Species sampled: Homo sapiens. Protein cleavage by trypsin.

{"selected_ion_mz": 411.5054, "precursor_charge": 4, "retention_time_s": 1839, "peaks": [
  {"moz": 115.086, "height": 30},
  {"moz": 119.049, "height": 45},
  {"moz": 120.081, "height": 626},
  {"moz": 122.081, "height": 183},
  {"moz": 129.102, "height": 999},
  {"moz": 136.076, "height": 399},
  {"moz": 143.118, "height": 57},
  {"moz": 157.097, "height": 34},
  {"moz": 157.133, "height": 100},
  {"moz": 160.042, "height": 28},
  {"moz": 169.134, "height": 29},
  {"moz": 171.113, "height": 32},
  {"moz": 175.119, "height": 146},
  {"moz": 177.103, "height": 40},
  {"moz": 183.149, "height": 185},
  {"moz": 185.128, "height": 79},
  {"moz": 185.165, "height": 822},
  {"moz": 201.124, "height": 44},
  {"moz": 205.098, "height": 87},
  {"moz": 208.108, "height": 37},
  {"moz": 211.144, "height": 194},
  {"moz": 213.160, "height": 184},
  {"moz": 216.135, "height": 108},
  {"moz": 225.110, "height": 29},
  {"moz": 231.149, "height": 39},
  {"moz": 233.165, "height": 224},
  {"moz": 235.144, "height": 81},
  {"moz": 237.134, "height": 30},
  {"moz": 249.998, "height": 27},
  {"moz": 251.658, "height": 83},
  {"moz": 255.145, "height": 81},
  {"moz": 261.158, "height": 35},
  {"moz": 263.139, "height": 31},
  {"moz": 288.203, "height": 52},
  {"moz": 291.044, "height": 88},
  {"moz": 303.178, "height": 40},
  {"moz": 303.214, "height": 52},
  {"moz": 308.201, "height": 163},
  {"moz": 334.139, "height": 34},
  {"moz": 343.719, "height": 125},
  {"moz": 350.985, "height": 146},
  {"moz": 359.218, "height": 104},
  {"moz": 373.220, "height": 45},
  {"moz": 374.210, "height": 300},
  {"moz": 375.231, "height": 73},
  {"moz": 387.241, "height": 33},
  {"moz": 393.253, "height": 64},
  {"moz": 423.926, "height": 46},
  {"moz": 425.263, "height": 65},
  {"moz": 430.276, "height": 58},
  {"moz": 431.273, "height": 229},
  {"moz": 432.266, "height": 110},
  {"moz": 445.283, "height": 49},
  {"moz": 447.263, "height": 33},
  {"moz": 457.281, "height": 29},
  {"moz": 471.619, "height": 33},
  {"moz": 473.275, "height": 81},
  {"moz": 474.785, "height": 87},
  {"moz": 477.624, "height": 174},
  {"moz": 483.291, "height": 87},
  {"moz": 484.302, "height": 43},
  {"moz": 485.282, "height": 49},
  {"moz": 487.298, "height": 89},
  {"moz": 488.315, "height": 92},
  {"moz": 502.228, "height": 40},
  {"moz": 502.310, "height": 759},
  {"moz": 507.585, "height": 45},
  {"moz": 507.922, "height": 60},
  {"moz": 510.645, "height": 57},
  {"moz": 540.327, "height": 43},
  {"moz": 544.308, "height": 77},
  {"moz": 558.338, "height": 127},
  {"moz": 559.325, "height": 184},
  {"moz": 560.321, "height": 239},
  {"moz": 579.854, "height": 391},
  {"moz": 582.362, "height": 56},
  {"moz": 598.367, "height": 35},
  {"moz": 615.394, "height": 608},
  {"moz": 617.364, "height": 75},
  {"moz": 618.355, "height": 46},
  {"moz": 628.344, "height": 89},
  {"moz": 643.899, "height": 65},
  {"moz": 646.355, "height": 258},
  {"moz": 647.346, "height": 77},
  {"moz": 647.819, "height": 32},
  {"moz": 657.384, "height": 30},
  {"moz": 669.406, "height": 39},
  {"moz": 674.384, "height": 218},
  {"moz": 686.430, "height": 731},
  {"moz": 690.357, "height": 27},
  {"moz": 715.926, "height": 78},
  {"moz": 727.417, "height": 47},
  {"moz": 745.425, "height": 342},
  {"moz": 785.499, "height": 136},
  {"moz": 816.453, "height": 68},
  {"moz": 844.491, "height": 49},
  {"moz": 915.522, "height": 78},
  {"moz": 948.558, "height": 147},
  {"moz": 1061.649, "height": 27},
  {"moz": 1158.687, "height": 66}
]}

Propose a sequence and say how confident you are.
1. IVGSKPLYVALAQRK: confident, 99%

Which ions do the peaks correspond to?
y2+: 303.21
y3+: 431.27
y4+: 502.31
y4++: 251.66
y5+: 615.39
y5++: 308.20
y6+: 686.43
y6++: 343.72
y7+: 785.50
y7++: 393.25
y8+: 948.56
y8++: 474.79
y9+: 1061.65
y10++: 579.85
y11++: 643.90
y13++: 715.93
y13+++: 477.62
y14+++: 510.65
b2+: 213.16
b6+: 582.36
y1-H2O+: 129.10
y4-H2O+: 484.30
y4-NH3+: 485.28
y5-NH3+: 598.37
y6-NH3+: 669.41
a2+: 185.17
VA-CO internal: 143.12
VG internal: 157.10
AL-CO internal: 157.13
VA internal: 171.11
PL-CO internal: 183.15
AL internal: 185.13
PL internal: 211.14
SK internal: 216.14
YV-CO internal: 235.14
YV internal: 263.14
PLY internal: 374.21
LYVA internal: 447.26
PLYV internal: 473.28
imm(Y): 136.08

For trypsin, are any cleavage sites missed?
After R14; 1 in total.

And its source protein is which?
Polyadenylate-binding protein 4 (PABPC4, Q13310), residues 357 to 371.